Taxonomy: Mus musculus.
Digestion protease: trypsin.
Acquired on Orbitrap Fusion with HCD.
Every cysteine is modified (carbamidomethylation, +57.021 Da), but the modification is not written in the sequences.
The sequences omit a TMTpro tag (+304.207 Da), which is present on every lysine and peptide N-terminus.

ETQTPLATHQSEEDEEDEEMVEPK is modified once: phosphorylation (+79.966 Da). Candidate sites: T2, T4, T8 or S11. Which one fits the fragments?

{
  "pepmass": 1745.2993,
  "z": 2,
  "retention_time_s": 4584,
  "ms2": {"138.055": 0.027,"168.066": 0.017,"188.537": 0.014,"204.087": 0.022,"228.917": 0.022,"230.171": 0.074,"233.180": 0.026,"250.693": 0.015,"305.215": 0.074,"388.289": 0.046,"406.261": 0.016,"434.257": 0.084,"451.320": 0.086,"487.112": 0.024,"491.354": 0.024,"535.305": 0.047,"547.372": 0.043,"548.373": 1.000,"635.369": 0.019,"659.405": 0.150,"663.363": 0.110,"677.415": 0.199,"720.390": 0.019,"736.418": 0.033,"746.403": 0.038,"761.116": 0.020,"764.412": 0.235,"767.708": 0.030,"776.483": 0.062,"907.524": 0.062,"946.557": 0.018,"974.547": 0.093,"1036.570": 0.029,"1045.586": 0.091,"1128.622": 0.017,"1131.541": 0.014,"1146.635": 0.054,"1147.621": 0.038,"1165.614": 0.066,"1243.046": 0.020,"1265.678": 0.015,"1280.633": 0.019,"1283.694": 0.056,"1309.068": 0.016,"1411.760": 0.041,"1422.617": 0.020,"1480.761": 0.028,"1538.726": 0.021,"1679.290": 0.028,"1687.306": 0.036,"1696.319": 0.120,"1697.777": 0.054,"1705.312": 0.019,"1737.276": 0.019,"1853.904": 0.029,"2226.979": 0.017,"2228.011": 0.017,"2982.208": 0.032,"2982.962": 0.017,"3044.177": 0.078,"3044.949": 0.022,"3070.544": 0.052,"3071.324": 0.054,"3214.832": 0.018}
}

Supporting ion data: b8 at 1146.635, b9 at 1283.694 and b10 at 1411.760. Fit: S11, not T8. b4 at 764.412, b6 at 974.547 and b7 at 1045.586: consistent with S11, not with T4. The assignment to S11 agrees with b3 at 663.363, b4 at 764.412 and b6 at 974.547, while the assignment to T2 does not. With the modification at S11, the peptide reads ETQTPLATHQS[Phospho]EEDEEDEEMVEPK.

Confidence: very high
Explained peaks: 548.37 is y2; 764.41 is b4; 677.42 is y3; 659.41 is y3-H2O; 1696.32 is precursor-H3PO4++; 663.36 is b3; 974.55 is b6; 1045.59 is b7; 451.32 is y1; 434.26 is b1; 305.22 is whole tag; 1165.61 is y7; 776.48 is y4; 907.52 is y5; 1283.69 is b9; 1146.64 is b8; 535.31 is b2; 1411.76 is b10; 746.40 is b4-H2O; 736.42 is a4; 1036.57 is y6; 1480.76 is b11-H3PO4; 1538.73 is y10; 1243.05 is b19-H3PO4++; 1422.62 is b22-H3PO4++; 635.37 is a3; 1280.63 is y8; 946.56 is a6; 2226.98 is b17-H3PO4; 1128.62 is b8-H2O; 406.26 is a1; 1265.68 is b9-H2O